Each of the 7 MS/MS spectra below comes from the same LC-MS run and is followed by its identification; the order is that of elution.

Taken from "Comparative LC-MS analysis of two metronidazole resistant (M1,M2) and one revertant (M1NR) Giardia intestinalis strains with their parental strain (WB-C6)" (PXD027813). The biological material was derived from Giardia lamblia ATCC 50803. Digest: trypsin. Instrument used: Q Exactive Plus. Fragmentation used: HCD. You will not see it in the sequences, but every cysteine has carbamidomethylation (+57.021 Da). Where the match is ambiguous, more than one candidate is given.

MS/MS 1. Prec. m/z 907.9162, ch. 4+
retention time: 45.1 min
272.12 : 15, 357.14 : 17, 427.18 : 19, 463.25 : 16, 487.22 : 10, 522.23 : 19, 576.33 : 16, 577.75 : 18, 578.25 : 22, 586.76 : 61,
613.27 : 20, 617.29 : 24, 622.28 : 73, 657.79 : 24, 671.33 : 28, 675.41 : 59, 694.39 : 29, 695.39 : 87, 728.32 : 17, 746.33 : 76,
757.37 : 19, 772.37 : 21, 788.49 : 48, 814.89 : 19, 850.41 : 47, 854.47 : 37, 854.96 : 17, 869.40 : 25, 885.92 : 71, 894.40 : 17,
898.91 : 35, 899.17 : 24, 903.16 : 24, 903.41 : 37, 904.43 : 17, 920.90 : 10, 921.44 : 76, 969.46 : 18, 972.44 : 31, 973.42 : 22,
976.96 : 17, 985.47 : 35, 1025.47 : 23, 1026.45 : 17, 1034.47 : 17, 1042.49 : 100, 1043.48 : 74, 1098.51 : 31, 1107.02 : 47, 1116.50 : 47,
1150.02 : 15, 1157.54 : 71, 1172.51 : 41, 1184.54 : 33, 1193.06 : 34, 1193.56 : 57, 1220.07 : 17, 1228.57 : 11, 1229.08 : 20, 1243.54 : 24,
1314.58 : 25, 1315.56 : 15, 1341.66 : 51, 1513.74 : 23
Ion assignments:
mz,ion
1042.49,y19^2
746.33,b7
921.44,y17^2
1043.48,b10
622.28,b12^2
885.92,y16^2
1157.54,y21^2
586.76,b11^2
1193.56,y22^2 iso1
1341.66,y11
850.41,y15^2
1107.02,y20^2
1116.50,y9
1172.51,b11
903.41,precursor-NH3^4
985.47,y18^2
1193.06,y22^2
1184.54,y22-NH3^2
972.44,b9
1098.51,y9-H2O
671.33,y11^2
1314.58,b13
657.79,b13^2
617.29,b6
1243.54,b12
903.16,precursor-H2O^4
1513.74,y13
578.25,b11-NH3^2
613.27,b12-H2O^2
522.23,b10^2
814.89,y14^2
427.18,internal-EPEA
757.37,y13^2
577.75,b11-H2O^2
1026.45,b10-NH3
976.96,y18-NH3^2
357.14,b4-H2O
1220.07,y23-NH3^2
728.32,b7-H2O
272.12,internal-AEA
1228.57,y23^2
920.90,b18-NH3^2
Assignment: SDTANKEPEAEAATENQAAADTAPKPEQEEKVEE selected as M+1 [high, 99%]
PTMs: none; Calculated monoisotopic mass: 3626.6344 Da

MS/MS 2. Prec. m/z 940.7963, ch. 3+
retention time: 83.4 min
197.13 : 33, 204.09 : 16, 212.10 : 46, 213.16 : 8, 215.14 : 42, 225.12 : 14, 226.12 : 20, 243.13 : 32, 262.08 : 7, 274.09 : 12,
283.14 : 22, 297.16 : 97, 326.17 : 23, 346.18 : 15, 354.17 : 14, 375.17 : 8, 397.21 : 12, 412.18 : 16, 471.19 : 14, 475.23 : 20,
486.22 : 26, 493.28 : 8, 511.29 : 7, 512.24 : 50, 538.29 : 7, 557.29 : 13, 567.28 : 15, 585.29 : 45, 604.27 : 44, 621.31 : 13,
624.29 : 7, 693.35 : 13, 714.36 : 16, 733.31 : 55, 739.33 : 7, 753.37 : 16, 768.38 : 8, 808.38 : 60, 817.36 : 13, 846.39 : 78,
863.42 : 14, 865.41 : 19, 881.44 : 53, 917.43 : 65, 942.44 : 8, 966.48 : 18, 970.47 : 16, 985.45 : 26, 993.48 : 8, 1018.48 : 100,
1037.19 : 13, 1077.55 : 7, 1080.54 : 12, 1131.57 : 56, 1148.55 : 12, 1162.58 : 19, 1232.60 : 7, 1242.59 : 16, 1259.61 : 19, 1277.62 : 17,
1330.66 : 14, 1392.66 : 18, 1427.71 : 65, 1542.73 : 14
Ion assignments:
mz,ion
1018.48,y9
297.16,internal-PAQ
846.39,y7
917.43,y8
1427.71,y13
1131.57,y10
733.31,y6
881.44,b9
512.24,internal-PVEAD
585.29,b6
604.27,y5
215.14,a2
197.13,internal-PV
243.13,b2
326.17,internal-PVE
226.12,internal-QP
475.23,y4
1259.61,y11
1392.66,b14
1242.59,y11-NH3
714.36,y13^2
753.37,b8
412.18,internal-DPAQ
567.28,b6-H2O
346.18,y3
863.42,b9-H2O
225.12,b2-H2O
1542.73,y14
1330.66,y12
621.31,y11-H2O^2
557.29,a6
397.21,internal-PVEA
213.16,internal-LV
493.28,internal-PAQPV
1077.55,b11
511.29,internal-PAQLT
Assignment: ELVDGAPAQPVEADPAQLTALEEENGR selected as M+1 [high, 99%]
PTMs: none; Calculated monoisotopic mass: 2818.3621 Da

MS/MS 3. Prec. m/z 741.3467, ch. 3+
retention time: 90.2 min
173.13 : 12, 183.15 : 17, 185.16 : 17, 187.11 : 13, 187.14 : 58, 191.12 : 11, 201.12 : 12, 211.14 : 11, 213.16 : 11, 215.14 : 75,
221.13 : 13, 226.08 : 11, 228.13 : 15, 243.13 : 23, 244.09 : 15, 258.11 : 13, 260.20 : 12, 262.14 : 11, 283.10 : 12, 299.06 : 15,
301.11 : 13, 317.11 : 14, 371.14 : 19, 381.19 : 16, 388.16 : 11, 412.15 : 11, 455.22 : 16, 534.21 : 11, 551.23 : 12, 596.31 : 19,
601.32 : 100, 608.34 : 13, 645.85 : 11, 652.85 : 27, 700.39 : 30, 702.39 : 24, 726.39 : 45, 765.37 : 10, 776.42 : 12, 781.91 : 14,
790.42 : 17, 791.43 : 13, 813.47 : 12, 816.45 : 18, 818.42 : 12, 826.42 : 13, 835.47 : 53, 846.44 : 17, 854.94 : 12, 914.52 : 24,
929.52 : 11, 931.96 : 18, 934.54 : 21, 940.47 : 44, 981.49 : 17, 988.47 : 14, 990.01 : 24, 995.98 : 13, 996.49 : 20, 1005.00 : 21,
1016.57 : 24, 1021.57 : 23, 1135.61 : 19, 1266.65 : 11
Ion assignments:
mz,ion
601.32,y5
700.39,y6
914.52,y8
371.14,b3-NH3
813.47,y7
551.23,b4
262.14,y2
534.21,b4-NH3
388.16,b3
Assignment: QCVYYENDSFTLVPLEDK selected as M+2 [fairly high, 90%]
PTMs: only the fixed ones; Calculated monoisotopic mass: 2219.0093 Da

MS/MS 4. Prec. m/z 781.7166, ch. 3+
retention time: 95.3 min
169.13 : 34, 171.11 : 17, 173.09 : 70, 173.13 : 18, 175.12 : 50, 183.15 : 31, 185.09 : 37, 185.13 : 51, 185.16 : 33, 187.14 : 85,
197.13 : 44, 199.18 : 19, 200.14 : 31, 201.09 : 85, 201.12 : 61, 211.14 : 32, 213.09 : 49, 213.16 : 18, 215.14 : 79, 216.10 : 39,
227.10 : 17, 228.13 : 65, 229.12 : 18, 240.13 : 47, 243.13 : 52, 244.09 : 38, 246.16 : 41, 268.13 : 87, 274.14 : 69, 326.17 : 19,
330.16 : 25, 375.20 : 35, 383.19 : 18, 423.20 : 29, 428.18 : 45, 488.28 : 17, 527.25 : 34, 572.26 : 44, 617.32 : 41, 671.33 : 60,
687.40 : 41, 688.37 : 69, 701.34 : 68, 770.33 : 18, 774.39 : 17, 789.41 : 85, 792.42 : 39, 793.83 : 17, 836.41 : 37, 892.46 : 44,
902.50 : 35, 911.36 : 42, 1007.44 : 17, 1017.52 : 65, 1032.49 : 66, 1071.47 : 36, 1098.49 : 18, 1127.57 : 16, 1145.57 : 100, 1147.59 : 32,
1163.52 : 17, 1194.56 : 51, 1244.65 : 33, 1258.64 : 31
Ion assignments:
mz,ion
1145.57,y10
789.41,y7
688.37,y6
1017.52,y9
671.33,b6
185.13,b2
175.12,y1
428.18,internal-PDSQ
572.26,b5
246.16,y2
617.32,y5
836.41,y15^2
375.20,y3
902.50,y8
527.25,internal-PDSQV
1244.65,y11
330.16,internal-DLT
326.17,internal-EVP
1098.49,b10
488.28,y4
1127.57,y10-H2O
Assignment: ALEEEVPDSQVQDLTAELEAR selected as M+1 [high, 99%]
PTMs: none; Calculated monoisotopic mass: 2341.1285 Da

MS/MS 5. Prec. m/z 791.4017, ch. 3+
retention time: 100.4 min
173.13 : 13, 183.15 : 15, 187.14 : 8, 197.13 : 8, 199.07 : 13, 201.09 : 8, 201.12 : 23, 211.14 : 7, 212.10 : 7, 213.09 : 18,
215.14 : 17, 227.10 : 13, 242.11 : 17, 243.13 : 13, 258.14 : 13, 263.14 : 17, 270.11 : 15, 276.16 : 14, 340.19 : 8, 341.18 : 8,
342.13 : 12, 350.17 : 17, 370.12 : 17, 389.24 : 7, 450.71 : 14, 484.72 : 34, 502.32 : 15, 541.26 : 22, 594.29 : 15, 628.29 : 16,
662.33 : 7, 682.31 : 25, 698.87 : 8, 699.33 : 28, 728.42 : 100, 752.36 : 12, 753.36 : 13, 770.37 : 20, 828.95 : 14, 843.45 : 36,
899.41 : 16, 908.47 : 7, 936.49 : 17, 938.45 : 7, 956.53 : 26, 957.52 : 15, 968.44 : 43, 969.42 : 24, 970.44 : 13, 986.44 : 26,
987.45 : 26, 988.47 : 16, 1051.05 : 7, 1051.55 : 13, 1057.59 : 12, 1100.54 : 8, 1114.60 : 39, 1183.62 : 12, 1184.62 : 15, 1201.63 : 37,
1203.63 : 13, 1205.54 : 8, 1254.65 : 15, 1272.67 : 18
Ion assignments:
mz,ion
728.42,y6
968.44,b9-H2O
1114.60,y10
1201.63,y11
843.45,y7
699.33,b6
956.53,y8
987.45,b9 iso1
986.44,b9
682.31,b6-NH3
969.42,b9-NH3
201.12,internal-SL
770.37,b7
1272.67,y12
213.09,internal-DP
936.49,y18^2
370.12,b3-NH3
215.14,internal-TL
899.41,b8
628.29,b5
502.32,y4
1184.62,y11-NH3
1254.65,y12-H2O
276.16,y2
753.36,b7-H2O iso1
258.14,y2-H2O
173.13,internal-SL-CO
227.10,internal-PE
243.13,internal-EL
1057.59,y9
342.13,internal-DPE
1183.62,y11-H2O
752.36,b7-H2O
201.09,internal-AE
340.19,internal-PEL
197.13,internal-TL-H2O
187.14,internal-TL-CO
389.24,y3
Assignment: QEELQAAESLASGTLDPELLEK selected as M+1 [high, 99%]
PTMs: none; Calculated monoisotopic mass: 2370.1802 Da

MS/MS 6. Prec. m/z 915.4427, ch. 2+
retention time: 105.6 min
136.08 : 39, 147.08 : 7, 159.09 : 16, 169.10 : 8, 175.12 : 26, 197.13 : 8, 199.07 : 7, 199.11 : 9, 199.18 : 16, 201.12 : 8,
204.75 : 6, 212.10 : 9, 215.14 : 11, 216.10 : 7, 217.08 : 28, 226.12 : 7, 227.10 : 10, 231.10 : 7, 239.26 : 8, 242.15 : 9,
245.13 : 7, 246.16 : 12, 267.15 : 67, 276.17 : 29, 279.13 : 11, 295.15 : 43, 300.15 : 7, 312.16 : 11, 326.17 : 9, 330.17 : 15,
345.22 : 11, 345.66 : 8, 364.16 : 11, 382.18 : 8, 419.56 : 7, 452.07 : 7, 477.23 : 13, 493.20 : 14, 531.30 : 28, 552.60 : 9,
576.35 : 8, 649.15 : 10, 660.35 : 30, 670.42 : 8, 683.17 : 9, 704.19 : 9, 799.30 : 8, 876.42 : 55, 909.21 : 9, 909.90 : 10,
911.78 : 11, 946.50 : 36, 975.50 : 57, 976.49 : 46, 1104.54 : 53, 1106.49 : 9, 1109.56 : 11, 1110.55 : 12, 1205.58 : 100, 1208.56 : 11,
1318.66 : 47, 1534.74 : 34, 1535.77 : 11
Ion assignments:
mz,ion
1205.58,y10
267.15,a2
975.50,y8
876.42,y7
1104.54,y9
1318.66,y11
295.15,b2
1534.74,y13
660.35,y5
217.08,internal-SE
531.30,y4
175.12,y1
159.09,imm W
330.17,internal-SEL
493.20,b4-H2O
477.23,internal-FSEL
246.16,y2
312.16,internal-SEL-H2O
364.16,b3-H2O
215.14,internal-LT
345.22,y3
197.13,internal-LT-H2O
201.12,internal-VT
382.18,b3
199.07,internal-SE-H2O
231.10,internal-TE
Assignment: FFSELTEVTDEWVAR selected as M+1 [high, 99%]
PTMs: none; Calculated monoisotopic mass: 1827.8679 Da

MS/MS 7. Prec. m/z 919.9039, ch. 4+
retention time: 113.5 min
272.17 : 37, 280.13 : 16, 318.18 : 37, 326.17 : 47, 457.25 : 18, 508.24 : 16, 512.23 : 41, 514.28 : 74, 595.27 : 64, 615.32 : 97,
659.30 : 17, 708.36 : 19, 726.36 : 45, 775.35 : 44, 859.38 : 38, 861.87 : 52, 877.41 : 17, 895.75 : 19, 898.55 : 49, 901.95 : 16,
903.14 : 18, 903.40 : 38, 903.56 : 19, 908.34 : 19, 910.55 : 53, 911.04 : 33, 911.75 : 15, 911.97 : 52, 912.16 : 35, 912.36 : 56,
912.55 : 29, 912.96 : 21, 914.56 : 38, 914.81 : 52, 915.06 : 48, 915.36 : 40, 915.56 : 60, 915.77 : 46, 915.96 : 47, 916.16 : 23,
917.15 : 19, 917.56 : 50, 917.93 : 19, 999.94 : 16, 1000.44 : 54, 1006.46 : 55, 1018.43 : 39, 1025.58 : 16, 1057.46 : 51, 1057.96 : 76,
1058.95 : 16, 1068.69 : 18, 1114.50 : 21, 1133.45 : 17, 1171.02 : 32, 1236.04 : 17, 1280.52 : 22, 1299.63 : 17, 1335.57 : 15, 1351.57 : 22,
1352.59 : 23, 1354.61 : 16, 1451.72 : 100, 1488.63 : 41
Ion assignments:
mz,ion
615.32,y6
1057.96,y18^2 iso1
514.28,y5
1006.46,b9
1000.44,y9-H2O
861.87,y15^2
1057.46,y18^2
326.17,internal-PVE
775.35,y7
1488.63,y13
512.23,internal-PVEAD
1018.43,y9
859.38,b8
903.40,y8
272.17,y2
1171.02,y20^2
1351.57,y12
1280.52,y11
457.25,y4
659.30,internal-PVEADF
1133.45,y10
999.94,y17^2
508.24,b5-H2O
280.13,b3-H2O
1335.57,b12
Assignment: EAPVEADFFAEENLDYLAYHAFDDQCTGANPR selected as M+1 [high, 98%]
PTMs: only the fixed ones; Calculated monoisotopic mass: 3674.5896 Da